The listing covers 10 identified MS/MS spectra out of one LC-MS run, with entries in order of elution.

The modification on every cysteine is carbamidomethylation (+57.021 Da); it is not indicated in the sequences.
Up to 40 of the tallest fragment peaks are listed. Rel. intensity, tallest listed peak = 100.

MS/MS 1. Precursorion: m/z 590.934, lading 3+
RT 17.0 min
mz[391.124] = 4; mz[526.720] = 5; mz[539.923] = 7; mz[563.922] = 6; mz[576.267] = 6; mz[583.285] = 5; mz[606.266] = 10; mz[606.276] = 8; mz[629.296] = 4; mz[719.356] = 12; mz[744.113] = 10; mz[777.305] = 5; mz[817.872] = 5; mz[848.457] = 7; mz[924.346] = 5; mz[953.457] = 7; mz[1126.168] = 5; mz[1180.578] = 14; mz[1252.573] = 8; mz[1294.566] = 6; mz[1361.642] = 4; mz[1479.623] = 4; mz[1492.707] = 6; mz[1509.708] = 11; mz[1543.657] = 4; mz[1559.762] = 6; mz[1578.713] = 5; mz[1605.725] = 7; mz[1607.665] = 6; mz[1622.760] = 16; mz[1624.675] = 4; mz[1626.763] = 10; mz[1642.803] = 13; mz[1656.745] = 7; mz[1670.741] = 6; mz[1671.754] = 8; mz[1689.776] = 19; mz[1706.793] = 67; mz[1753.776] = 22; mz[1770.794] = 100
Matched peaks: {"b3": 391.124, "b8²⁺": 526.720, "y5": 606.276, "y6": 719.356, "b6": 777.305, "b7": 924.346, "y10": 1252.573, "b10": 1294.566, "y12-NH3": 1492.707, "y12": 1509.708, "y13-CH4SO": 1559.762, "y13-H2O": 1605.725, "b13-NH3": 1607.665, "b13": 1624.675, "p": 1770.794}
Ranking:
* M(ox)NEKEEM(ox)KLENSEK (prob. 0.99)
Matched intensity: 41% | Precursor neutral mass: 1769.780 Da

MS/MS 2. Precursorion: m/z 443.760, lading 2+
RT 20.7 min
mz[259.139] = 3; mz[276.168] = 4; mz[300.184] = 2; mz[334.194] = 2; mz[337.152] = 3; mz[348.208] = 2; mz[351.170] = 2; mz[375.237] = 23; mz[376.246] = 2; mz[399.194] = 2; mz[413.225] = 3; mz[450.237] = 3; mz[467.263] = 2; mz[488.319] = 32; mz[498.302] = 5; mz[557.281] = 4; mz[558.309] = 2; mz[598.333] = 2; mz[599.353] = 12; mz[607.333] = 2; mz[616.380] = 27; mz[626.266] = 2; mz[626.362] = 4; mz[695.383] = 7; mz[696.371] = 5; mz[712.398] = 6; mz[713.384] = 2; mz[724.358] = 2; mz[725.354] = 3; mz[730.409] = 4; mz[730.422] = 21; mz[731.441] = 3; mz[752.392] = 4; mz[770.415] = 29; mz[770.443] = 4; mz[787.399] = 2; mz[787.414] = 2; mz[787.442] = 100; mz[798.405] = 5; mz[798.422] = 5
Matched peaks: {"y2-NH3": 259.139, "y2": 276.168, "y5-NH3²⁺": 300.184, "y3": 375.237, "b4": 399.194, "y4": 488.319, "y5-NH3": 599.353, "y5": 616.380, "b7-NH3": 695.383, "b7": 712.398, "y6-NH3": 713.384, "y6": 730.422, "y7-NH3": 770.415, "y7": 787.442}
Ranking:
* VGNQLVTR (prob. 0.99)
Matched intensity: 77% | Precursor neutral mass: 885.505 Da

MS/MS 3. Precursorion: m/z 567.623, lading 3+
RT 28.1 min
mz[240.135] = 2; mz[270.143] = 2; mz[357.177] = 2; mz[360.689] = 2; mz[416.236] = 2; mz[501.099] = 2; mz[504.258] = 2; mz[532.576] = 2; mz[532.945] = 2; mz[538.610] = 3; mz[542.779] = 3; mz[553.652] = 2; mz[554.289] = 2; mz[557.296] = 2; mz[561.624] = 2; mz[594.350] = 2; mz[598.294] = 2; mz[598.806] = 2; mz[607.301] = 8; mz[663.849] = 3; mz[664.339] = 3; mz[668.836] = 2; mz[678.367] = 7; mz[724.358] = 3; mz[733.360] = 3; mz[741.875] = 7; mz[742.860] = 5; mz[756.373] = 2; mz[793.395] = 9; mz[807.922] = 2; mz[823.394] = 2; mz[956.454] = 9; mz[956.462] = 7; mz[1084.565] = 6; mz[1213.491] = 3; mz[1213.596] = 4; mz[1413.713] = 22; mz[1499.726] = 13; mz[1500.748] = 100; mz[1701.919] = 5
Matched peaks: {"b3-H2O": 270.143, "b4-H2O": 357.177, "int(FNNK)": 504.258, "y8²⁺": 542.779, "p-H2O³⁺": 561.624, "y9-H2O²⁺": 598.294, "y9²⁺": 607.301, "y10²⁺": 663.849, "y5": 678.367, "y12-H2O²⁺": 741.875, "y6": 793.395, "y7": 956.462, "y8": 1084.565, "y9": 1213.596, "y11": 1413.713, "y12": 1500.748}
Ranking:
* SLSSIEKYDFNNKR (prob. 0.99)
Matched intensity: 71% | Precursor neutral mass: 1699.847 Da

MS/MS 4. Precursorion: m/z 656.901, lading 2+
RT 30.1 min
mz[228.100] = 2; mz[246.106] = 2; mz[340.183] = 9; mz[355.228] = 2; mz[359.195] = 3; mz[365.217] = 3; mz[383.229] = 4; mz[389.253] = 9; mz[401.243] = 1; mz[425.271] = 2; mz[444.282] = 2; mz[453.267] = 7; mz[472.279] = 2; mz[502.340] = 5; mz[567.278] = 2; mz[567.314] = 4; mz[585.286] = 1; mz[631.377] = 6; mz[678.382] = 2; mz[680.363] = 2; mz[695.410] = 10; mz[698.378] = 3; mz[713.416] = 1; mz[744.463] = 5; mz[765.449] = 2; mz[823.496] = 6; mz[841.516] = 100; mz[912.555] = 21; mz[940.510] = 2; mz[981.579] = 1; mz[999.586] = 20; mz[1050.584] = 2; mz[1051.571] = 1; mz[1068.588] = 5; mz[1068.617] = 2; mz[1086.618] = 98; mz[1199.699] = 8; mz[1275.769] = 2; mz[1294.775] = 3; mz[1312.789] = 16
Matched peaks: {"int(ISSA)": 359.195, "b4-H2O": 383.229, "y3": 389.253, "b4": 401.243, "a5": 444.282, "b5": 472.279, "y4": 502.340, "int(PLEIN)": 567.314, "y5": 631.377, "int(PLEINK)": 695.410, "y6": 744.463, "y7-H2O": 823.496, "y7": 841.516, "y8": 912.555, "y9-H2O": 981.579, "y9": 999.586, "y10-H2O": 1068.617, "y10": 1086.618, "y11": 1199.699, "p": 1312.789}
Ranking:
* LISSAPLEINKK (prob. 0.99)
Matched intensity: 85% | Precursor neutral mass: 1311.787 Da

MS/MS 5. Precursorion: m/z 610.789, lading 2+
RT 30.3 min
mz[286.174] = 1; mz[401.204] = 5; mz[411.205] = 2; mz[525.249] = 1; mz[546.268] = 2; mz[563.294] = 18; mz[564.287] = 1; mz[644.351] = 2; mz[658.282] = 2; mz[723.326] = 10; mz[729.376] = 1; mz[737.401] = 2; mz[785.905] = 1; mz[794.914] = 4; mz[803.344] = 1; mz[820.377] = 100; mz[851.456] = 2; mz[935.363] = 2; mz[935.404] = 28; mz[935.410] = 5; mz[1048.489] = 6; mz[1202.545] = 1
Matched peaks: {"b3": 286.174, "b4": 401.204, "y5-NH3": 546.268, "y5": 563.294, "b6": 658.282, "y6": 723.326, "y7-NH3": 803.344, "y7": 820.377, "y8": 935.404, "y9": 1048.489}
Ranking:
* TAIDPCPSGFR (prob. 0.99)
Matched intensity: 88% | Precursor neutral mass: 1219.563 Da

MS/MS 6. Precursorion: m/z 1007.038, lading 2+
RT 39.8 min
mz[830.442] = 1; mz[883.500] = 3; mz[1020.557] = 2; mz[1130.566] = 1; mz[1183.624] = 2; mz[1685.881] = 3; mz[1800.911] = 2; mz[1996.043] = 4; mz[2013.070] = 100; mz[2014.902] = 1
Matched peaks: {"b8": 830.442, "y8": 883.500, "y9": 1020.557, "b10": 1130.566, "y10": 1183.624, "y15": 1685.881, "y16": 1800.911, "p": 2013.070}
Ranking:
* VIDNGFAIYHGPINQNLK (prob. 0.90)
Matched intensity: 96% | Precursor neutral mass: 2012.061 Da

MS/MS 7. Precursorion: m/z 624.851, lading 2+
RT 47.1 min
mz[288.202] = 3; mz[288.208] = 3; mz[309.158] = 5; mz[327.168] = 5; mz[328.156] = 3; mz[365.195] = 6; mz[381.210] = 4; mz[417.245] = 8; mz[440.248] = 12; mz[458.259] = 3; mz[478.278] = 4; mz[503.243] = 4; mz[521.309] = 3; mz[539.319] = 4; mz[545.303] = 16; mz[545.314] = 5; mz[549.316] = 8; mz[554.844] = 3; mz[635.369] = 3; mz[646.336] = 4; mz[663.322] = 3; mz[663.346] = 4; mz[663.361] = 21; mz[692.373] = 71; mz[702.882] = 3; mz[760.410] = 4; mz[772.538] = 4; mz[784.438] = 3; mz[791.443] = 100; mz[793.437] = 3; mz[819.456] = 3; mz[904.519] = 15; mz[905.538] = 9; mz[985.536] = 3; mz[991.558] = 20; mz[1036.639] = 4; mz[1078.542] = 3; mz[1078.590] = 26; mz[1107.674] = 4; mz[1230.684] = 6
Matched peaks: {"y2": 288.202, "b4-H2O": 327.168, "y3": 417.245, "b5-H2O": 440.248, "b5": 458.259, "b6-H2O": 539.319, "y4": 545.303, "y5": 692.373, "y6": 791.443, "y7": 904.519, "y8": 991.558, "y9": 1078.590}
Ranking:
* GLSSIVFQEIR (prob. 0.99)
Matched intensity: 68% | Precursor neutral mass: 1247.687 Da
Probable co-eluting peptide: VQHIANPPADGSSIAYTLVKVVSK, 4+, precursor 624.35. Ions: b3 365.195, b4 478.278, b5 549.316, b7 760.410, y9 1036.639, y10 1107.674

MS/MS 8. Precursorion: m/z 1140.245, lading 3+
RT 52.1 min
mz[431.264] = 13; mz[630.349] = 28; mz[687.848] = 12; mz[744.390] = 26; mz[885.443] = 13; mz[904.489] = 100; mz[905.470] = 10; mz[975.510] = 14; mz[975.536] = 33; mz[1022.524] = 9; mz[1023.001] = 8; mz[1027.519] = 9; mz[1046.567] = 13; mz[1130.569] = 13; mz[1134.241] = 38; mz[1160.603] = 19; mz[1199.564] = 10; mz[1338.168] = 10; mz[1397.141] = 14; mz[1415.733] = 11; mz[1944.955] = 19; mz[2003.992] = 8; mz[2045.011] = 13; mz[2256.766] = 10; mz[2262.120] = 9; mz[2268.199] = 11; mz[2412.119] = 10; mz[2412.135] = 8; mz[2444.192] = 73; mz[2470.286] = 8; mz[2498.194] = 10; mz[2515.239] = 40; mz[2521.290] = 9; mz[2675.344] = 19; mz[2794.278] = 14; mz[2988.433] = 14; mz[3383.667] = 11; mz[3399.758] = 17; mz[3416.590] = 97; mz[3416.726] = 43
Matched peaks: {"y4": 431.264, "b6": 630.349, "b7": 744.390, "y8": 904.489, "y9": 975.536, "y10": 1046.567, "p-H2O³⁺": 1134.241, "y11": 1160.603, "y25²⁺": 1338.168, "b14": 1415.733, "b18": 1944.955, "y18": 2003.992, "b23": 2444.192, "b24-NH3": 2498.194, "b24": 2515.239, "y25": 2675.344, "b28": 2988.433}
Ranking:
* ISTTQVNPSTSSLVEWDVVNTNAAPYNVANVK (prob. 0.90)
Matched intensity: 56% | Precursor neutral mass: 3417.713 Da

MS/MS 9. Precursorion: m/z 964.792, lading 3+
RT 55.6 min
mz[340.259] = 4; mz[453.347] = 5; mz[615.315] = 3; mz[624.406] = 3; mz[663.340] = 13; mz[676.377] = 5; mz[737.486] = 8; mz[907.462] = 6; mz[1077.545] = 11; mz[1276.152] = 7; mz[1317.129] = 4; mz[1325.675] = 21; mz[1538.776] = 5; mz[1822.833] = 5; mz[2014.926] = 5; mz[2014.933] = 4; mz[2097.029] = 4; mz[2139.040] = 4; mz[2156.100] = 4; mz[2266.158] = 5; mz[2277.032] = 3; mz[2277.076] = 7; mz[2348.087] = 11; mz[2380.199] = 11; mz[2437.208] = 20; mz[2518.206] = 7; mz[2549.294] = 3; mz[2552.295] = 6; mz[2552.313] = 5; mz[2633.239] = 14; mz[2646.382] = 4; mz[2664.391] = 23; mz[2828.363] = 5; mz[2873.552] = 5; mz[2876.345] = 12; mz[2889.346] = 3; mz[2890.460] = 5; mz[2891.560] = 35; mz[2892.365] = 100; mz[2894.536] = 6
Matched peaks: {"y6": 676.377, "y9": 907.462, "b16": 1822.833, "y18": 2014.926, "y20": 2277.076, "y21": 2348.087, "y23": 2518.206, "p": 2892.365}
Ranking:
* M(ox)LNGLAYVSYHTNDNLYGSSPYGALR (prob. 0.90)
Matched intensity: 35% | Precursor neutral mass: 2891.354 Da

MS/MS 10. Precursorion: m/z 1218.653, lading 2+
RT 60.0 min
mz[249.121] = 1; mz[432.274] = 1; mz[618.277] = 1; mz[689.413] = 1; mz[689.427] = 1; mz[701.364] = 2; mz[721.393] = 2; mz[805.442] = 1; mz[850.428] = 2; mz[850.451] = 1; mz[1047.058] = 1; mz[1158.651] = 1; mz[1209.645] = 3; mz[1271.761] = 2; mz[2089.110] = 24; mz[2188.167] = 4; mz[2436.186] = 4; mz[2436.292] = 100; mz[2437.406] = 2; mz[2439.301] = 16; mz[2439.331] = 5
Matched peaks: {"b2": 249.121, "y4": 432.274, "int(PYLED)": 618.277, "y6": 689.413, "b6": 721.393, "b7": 850.428, "y10": 1158.651, "p-H2O²⁺": 1209.645, "y11": 1271.761, "y18": 2089.110, "y19": 2188.167}
Ranking:
* TFVPYLEDAEIQEIVKETALK (prob. 0.90)
Matched intensity: 24% | Precursor neutral mass: 2435.291 Da

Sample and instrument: The material is from Chryseobacterium nematophagum. Experimental condition: material: culture supernatant (secreted proteins); genotype: wild type; time: overnight culture; extract: TCA precipitation. Digestion was done with trypsin. Instrument of acquisition: timsTOF HT.